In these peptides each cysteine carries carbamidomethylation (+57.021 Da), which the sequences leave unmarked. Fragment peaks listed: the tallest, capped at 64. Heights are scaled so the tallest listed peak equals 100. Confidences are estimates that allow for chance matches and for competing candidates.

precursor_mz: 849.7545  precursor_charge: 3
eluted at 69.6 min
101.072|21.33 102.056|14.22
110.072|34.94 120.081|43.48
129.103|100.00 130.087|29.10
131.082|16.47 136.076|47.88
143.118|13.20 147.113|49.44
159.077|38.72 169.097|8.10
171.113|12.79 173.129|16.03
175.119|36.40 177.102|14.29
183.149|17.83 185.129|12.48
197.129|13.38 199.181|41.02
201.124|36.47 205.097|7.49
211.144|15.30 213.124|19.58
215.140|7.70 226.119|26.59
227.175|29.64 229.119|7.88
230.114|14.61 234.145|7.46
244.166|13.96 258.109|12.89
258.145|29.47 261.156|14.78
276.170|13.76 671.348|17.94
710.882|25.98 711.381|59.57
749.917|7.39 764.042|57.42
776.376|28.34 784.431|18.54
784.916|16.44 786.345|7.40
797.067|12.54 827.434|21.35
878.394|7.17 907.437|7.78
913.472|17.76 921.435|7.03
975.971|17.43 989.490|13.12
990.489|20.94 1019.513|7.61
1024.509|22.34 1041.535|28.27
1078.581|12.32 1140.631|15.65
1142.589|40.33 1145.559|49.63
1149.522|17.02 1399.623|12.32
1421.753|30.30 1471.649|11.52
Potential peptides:
1. SAVPLEHGEVIDCVQELSHSVNK 99%
Matched intensity: 42% | Bonds covered: 11 of 22 | Source protein: Conserved oligomeric Golgi complex subunit 7 (COG7, P83436) | Protein positions: 375-397 | Species: Homo sapiens | Observed mass: 2546.242 Da | Stretches of unproven order: S1-A2, P4-E6, G8-V10, I11-V14, S18-V21
Assignments:
- y1, 147.113
- y2, 261.156
- y2++, 131.082
- y6, 671.348
- y7, 784.431
- y8, 913.472
- y9, 1041.535
- y16++, 907.437
- y17++, 975.971
- y20++, 1145.559
- y20+++, 764.042
- y21+++, 797.067
- b2, 159.077
- b3, 258.145
- b10, 1019.513
- y1-H2O, 129.103
- y1-NH3, 130.087
- y9-NH3, 1024.509
- Q immonium, 101.072
- E immonium, 102.056
- H immonium, 110.072

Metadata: Organism: Homo sapiens. Sample conditions: material: kidney tissue; method: LC-MS/MS, Q Exactive HF. Precursor fragmentation: HCD.